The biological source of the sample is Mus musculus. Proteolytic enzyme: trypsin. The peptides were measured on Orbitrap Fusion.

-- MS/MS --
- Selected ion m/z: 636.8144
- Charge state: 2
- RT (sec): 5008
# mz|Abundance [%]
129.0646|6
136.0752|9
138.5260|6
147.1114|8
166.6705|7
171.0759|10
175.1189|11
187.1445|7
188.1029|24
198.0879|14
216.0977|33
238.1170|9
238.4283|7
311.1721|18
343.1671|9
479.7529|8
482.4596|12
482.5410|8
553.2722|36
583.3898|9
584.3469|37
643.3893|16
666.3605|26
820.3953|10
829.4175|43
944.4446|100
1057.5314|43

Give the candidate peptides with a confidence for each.
NTIDYIYNTR - 99%

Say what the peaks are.
944.4446 = y7, 829.4175 = y6, 1057.5314 = y8, 553.2722 = y4, 216.0977 = b2, 666.3605 = y5, 188.1029 = a2, 311.1721 = b3-18, 198.0879 = b2-18, 175.1189 = y1, 136.0752 = Y immonium